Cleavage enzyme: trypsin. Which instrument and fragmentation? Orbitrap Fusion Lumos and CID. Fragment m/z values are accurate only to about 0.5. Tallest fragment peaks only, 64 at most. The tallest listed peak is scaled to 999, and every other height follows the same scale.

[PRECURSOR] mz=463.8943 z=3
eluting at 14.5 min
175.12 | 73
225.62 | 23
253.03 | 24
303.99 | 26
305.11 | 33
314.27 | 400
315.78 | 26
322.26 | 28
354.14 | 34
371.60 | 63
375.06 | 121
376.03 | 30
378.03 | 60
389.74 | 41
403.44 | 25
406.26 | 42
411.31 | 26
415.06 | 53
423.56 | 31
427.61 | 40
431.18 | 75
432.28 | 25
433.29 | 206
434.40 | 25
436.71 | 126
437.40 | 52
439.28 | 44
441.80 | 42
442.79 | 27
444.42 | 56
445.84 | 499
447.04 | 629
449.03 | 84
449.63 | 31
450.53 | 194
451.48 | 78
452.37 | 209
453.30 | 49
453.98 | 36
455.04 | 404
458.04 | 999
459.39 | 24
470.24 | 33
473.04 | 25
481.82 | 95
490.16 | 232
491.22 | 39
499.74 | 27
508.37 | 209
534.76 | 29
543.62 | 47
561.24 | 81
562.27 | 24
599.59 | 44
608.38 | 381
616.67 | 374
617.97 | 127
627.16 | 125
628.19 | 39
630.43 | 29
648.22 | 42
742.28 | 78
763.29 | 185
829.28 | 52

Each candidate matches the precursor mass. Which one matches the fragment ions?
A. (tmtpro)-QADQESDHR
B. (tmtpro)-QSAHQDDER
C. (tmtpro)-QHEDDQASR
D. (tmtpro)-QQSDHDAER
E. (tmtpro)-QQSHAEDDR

D, that is, (tmtpro)-QQSDHDAER. Matched b and y ions stand at 5 for A, 5 for B, 3 for C, 18 for D and 9 for E.

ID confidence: very high
Interpreted peaks: 175.12 = y1, 303.99 = y2, 375.06 = y3, 490.16 = y4, 627.16 = y5, 314.27 = y5^2, 742.28 = y6, 371.60 = y6^2, 829.28 = y7, 433.29 = b1, 561.24 = b2, 648.22 = b3, 763.29 = b4, 450.53 = b5^2, 508.37 = b6^2, 608.38 = b8^2, 458.04 = p-H2O^3, 376.03 = y3 iso1, 434.40 = b1 iso1, 491.22 = y4 iso1, 562.27 = b2 iso1, 628.19 = y5 iso1